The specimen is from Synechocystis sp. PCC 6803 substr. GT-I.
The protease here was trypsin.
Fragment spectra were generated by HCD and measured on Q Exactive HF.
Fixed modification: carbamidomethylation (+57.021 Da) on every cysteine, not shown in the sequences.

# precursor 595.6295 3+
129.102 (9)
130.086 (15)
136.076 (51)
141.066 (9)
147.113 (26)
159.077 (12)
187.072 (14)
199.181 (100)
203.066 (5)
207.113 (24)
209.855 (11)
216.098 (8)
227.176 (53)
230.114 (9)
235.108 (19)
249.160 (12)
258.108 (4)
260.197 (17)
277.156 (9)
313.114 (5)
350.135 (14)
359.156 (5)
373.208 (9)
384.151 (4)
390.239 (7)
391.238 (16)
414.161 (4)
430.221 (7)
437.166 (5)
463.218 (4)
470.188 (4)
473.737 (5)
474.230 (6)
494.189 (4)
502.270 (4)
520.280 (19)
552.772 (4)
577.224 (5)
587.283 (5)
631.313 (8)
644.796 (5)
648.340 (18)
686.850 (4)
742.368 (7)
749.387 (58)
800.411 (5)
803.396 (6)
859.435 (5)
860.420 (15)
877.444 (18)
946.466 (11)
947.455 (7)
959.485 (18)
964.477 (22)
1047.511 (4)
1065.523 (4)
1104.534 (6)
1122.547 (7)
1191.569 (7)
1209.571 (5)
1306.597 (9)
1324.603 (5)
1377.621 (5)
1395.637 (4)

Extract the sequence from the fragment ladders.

The precursor at m/z 595.6295, charge 3+, has a neutral mass of 1783.867 Da.

We read the y series from the C-terminus, starting from water plus a proton (19.018):
y1 147.113: +128.095 = K
y2 260.197: +113.084 = L/I
y3 391.238: +131.041 = M
y4 520.280: +129.042 = E
y5 648.340: +128.060 = Q
y6 749.387: +101.047 = T
y7 877.444: +128.057 = Q
y8 964.477: +87.033 = S
y9 1065.523: +101.046 = T
y10 1122.547: +57.024 = G
y11 1209.571: +87.024 = S
y12 1324.603: +115.032 = D
y13 1395.637: +71.034 = A
From the last y ion to the whole peptide (MH+): 389.24 = residues not identified by this step

The b ladder begins at 1.007 (a proton) and is read from the N-terminus:
b2 227.176: +226.169 = a mass that would fit L/I + L/I
b3 390.239: +163.063 = Y

Result: [226.169]YADSGTSQTQEMLK, incomplete where a mass is shown. I and L are not distinguished.

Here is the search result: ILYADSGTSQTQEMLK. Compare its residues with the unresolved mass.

226.169 = IL (calculated 226.168)
Whole peptide: calculated 1783.866 Da, measured 1783.867.

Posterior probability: 0.99
Ion assignments:
129.102: y1-H2O
130.086: y1-NH3
136.076: imm. Y
141.066: GT-H2O internal
147.113: y1
159.077: GT internal
187.072: AD internal
199.181: a2
203.066: DS internal
207.113: YA-CO internal
216.098: SQ internal
227.176: b2
230.114: QT internal
235.108: YA internal
249.160: LY-CO internal
258.108: QE internal
260.197: y2
277.156: LY internal
350.135: YAD internal
359.156: TQE internal
390.239: b3
391.238: y3
430.221: y7-H2O^2+
437.166: YADS internal
463.218: LYAD internal
473.737: y8-H2O^2+
474.230: y8-NH3^2+
502.270: y4-H2O
520.280: y4
552.772: y10-H2O^2+
631.313: y5-NH3
648.340: y5
749.387: y6
803.396: b8-H2O
859.435: y7-H2O
860.420: y7-NH3
877.444: y7
946.466: y8-H2O
947.455: y8-NH3
964.477: y8
1047.511: y9-H2O
1065.523: y9
1104.534: y10-H2O
1122.547: y10
1191.569: y11-H2O
1209.571: y11
1306.597: y12-H2O
1324.603: y12
1377.621: b13-NH3
1395.637: y13